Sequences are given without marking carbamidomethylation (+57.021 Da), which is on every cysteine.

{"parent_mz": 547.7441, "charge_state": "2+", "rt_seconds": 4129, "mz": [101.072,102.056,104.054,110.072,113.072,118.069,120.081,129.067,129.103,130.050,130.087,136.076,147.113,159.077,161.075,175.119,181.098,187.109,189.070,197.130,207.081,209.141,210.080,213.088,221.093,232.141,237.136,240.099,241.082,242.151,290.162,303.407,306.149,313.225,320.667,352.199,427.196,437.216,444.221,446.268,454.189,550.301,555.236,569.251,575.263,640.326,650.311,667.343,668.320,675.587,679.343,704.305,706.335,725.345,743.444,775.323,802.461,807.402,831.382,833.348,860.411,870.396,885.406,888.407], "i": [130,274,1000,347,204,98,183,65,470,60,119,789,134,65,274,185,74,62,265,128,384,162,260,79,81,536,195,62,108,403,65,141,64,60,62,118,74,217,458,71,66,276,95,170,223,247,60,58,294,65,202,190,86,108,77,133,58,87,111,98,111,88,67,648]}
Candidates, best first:
- ITHCGVYGMG, probability 99%
Mods: only the fixed ones; Elemental formula: C46H71N13O14S2; Share of listed intensity explained: 40%; Termini: one end was not made by the enzyme; Order taken from the database: I1-H3, C4-G5, M9-G10
Explained peaks: 104.054 [imm(M)] | 110.072 [imm(H)] | 136.076 [imm(Y)] | 189.070 [y2-H2O] | 197.130 [b2-H2O] | 207.081 [y2] | 352.199 [b3] | 454.189 [int HCGV] | 569.251 [b5] | 640.326 [a6] | 650.311 [b6-H2O] | 668.320 [b6] | 831.382 [b7] | 860.411 [a8] | 870.396 [b8-H2O] | 888.407 [b8]

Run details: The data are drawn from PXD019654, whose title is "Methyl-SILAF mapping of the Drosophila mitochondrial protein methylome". Sample: Drosophila melanogaster. Digest: trypsin. Peptides were fragmented with HCD.